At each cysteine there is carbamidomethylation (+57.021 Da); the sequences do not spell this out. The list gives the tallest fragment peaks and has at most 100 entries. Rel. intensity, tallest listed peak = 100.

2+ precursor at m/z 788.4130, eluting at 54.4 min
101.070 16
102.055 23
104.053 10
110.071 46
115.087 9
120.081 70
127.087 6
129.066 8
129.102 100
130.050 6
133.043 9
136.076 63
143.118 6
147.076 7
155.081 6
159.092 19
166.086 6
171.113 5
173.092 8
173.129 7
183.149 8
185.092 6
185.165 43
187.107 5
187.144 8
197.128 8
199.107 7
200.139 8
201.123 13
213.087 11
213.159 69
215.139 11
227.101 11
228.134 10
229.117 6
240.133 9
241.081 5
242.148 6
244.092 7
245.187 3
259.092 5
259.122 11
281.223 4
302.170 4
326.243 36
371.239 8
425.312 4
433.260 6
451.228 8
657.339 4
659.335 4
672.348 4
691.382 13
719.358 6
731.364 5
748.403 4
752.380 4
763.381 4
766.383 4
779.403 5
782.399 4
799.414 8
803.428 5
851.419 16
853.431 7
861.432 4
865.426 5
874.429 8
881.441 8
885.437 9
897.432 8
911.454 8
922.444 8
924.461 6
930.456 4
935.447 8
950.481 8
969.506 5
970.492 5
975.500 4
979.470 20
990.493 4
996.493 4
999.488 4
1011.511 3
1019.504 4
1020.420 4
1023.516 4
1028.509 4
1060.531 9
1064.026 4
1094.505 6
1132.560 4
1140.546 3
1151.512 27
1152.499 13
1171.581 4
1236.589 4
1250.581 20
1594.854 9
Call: LVIVGDGACGKTCLL - 99%
Monoisotopic mass: 1574.8160 Da; Error: -2.9 ppm; Intensity explained: 27%; Cleavages seen: 9 of 14; Measured neutral mass: 1574.811 Da; Residues the ladder does not order: L1-V2, G10-C13
Peak annotations: imm(C(cam)) 133.04, a2 185.17, b2 213.16, int. DGA 244.09, y2 245.19, b3 326.24, b4 425.31, y6 691.38, prec-H2O 2+ 779.40, y7 851.42, b9 885.44, y8 922.44, b10-H2O 924.46, y9 979.47, y10 1094.51, y11 1151.51, y12 1250.58

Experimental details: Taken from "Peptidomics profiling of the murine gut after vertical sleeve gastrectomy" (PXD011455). Organism(s): Mus musculus. The study asks whether raised plasma GLP-1 and PYY after bariatric surgery come from changes in gut hormone production. Peptides were profiled in stomach, intestinal regions and pancreas of mice after vertical sleeve gastrectomy or sham surgery. Experimental condition: extract: 80% acetonitrile supernatant, HLB solid phase extraction, reduced and alkylated peptides. The spectra come from peptides that were not subjected to protease digestion. Tandem mass spectra were obtained on Q Exactive.